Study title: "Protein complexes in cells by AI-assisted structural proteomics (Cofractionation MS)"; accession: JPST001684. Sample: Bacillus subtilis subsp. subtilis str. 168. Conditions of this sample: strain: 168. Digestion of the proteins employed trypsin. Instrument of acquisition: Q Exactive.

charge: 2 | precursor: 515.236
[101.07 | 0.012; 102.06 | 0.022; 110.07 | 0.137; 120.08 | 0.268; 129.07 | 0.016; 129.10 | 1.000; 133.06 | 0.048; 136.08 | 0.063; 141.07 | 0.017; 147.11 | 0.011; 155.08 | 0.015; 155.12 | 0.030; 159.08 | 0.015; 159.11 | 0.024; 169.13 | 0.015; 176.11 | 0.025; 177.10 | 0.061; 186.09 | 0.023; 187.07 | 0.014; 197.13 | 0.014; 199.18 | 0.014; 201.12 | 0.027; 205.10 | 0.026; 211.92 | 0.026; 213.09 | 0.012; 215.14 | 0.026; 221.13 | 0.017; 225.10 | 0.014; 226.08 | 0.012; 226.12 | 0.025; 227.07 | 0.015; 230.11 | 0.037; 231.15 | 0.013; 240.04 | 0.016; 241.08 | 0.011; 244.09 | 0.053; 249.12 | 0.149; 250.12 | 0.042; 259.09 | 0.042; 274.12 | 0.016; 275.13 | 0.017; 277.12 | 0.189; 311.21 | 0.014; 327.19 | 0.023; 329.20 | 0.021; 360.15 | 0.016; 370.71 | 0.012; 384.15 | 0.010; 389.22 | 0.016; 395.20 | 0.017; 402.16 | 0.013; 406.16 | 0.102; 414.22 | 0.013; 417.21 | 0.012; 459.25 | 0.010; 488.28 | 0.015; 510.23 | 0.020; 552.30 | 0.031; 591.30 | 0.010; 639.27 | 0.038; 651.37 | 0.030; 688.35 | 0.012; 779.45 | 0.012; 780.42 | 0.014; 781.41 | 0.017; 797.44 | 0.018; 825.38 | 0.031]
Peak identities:
- y3, 395.20
- y4, 510.23
- y5, 639.27
- y7, 825.38
- b2, 205.10
- b3-18, 274.12
- a2, 177.10
- imm E, 102.06
- imm F, 120.08
- imm Y, 136.08
Likeliest peptide: GFSVEN[+0.9840]GYR (tentative)